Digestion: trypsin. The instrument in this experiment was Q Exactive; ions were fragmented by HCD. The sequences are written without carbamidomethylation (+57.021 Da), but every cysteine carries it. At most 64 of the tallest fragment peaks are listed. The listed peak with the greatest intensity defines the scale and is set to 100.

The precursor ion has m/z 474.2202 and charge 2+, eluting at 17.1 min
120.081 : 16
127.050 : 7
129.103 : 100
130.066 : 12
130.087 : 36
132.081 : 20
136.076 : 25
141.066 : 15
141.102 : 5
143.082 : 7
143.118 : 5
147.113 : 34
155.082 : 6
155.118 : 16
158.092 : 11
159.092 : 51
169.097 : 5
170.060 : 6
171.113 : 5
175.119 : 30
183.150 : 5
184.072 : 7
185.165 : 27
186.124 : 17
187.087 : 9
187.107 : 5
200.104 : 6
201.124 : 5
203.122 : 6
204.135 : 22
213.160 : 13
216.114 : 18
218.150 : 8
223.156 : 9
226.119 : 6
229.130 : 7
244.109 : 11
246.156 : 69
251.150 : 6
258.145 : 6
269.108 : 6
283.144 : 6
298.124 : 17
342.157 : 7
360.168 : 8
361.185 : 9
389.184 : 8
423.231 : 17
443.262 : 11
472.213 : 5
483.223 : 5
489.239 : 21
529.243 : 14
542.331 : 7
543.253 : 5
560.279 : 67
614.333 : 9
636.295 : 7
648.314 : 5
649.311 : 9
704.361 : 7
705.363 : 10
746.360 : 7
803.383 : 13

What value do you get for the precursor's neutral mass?
It is 946.426 Da, since (m/z − 1.00728) × 2 gives that value.

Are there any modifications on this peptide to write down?
No, none to report.

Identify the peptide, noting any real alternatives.
GSGWAQDAR [0.99]

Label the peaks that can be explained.
b(2)-H2O 127.050; y(1)-NH3 158.092; imm W 159.092; y(1) 175.119; b(3)-H2O 184.072; y(2)-NH3 229.130; y(2) 246.156; y(3) 361.185; y(4)-NH3 472.213; y(4) 489.239; y(5)-NH3 543.253; y(5) 560.279; y(6) 746.360; y(7) 803.383

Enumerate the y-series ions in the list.
y1, y2, y3, y4, y5, y6 and y7.